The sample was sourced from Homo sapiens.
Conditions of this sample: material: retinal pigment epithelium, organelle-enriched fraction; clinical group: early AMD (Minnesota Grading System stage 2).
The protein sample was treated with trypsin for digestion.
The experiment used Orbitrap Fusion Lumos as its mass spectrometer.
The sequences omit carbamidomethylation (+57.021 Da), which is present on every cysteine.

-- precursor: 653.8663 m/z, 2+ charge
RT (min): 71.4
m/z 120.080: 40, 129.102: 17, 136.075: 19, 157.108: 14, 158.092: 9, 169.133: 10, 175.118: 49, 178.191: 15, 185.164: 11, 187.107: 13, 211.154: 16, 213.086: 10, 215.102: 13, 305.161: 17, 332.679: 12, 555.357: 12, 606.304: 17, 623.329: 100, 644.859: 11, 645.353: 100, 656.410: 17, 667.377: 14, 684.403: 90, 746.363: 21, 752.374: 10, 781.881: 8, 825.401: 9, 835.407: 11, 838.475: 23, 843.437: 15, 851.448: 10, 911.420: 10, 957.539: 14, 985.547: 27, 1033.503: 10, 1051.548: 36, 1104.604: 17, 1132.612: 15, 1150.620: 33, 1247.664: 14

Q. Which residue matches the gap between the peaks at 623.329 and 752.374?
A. Measured gap 129.045 versus residue mass 129.043: a match to glutamate (E).

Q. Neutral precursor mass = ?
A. With 1.00728 as the proton mass, (m/z − 1.00728) × 2 = 1305.718 Da.

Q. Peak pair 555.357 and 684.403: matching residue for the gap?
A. Between the peaks lies a gap of 129.046, matching glutamate (E), for which the residue mass is 129.043.

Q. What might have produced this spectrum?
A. RVSIVEPGFFR
Probability: 0.99

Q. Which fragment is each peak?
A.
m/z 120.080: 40 Imm-F, 129.102: 17 n/a, 136.075: 19 n/a, 157.108: 14 y1-H2O, 158.092: 9 y1-NH3, 169.133: 10 n/a, 175.118: 49 y1, 178.191: 15 n/a, 185.164: 11 n/a, 187.107: 13 VS internal, 211.154: 16 n/a, 213.086: 10 n/a, 215.102: 13 n/a, 305.161: 17 y2-NH3, 332.679: 12 n/a, 555.357: 12 b5, 606.304: 17 y5-NH3, 623.329: 100 y5, 644.859: 11 prec-H2O^2, 645.353: 100 prec-NH3^2, 656.410: 17 a6, 667.377: 14 b6-NH3, 684.403: 90 b6, 746.363: 21 n/a, 752.374: 10 y6, 781.881: 8 n/a, 825.401: 9 n/a, 835.407: 11 n/a, 838.475: 23 b8, 843.437: 15 n/a, 851.448: 10 y7, 911.420: 10 n/a, 957.539: 14 n/a, 985.547: 27 b9, 1033.503: 10 n/a, 1051.548: 36 y9, 1104.604: 17 n/a, 1132.612: 15 b10, 1150.620: 33 y10, 1247.664: 14 n/a